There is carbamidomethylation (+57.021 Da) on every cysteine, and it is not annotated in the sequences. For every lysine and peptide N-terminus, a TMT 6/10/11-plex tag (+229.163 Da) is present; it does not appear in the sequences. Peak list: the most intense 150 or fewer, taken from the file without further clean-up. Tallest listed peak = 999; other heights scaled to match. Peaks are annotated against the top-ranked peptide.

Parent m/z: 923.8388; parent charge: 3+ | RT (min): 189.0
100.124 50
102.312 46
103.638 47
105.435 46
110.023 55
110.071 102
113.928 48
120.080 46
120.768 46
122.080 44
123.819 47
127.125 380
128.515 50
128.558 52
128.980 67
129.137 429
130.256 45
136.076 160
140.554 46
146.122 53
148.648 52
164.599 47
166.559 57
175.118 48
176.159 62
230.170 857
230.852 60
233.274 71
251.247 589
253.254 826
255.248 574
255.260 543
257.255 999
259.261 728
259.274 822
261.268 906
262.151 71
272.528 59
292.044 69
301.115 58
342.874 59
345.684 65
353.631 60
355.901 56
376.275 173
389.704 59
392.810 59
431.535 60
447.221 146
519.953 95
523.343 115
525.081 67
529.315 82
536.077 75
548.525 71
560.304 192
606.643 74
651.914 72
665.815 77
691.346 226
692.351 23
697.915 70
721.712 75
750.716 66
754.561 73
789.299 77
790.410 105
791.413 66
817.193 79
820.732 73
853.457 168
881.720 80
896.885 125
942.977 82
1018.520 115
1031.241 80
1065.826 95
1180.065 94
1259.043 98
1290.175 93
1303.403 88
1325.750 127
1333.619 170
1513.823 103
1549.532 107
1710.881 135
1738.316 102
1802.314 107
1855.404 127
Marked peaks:
- 120.080: F immonium
- 127.125: reporter
- 129.137: reporter
- 230.170: cleaved tag
- 376.275: y1
- 447.221: b2
- 523.343: y2
- 560.304: b3
- 691.346: b4
- 692.351: b4 iso1
- 790.410: b5
- 791.413: b5 iso1
- 853.457: y5
- 1018.520: b7
- 1333.619: b10
Possible identities:
#1 CGIMVLDEADKLLSQDFK [0.90]
Modified residues: only the fixed ones
Elemental formula: C114[13C]12H208N25[15N]3O36S2
Theoretical neutral mass: 2768.5061 Da
Mass error: -4.2 ppm
Bonds covered: 9 of 17
From protein: RNA helicase (MGAL_10B063379, A0A126Q9D7)
Taxon: Mytilus galloprovincialis
Measured neutral mass: 2768.495 Da
Order not fixed by the main ion series: C1-G2, L6-D7, E8-D10, K11-L13, S14-D16

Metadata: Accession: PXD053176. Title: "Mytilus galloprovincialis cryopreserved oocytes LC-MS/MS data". Derived from Mytilus galloprovincialis. The sample: material: oocytes; multiplexed conditions: seawater control, DMSO 1.5 M, ethylene glycol 1.5 M, each cryoprotectant with flash freezing or monitored slow freezing; fraction: 5. Cleavage enzyme: trypsin. Instrument | LTQ Orbitrap Elite.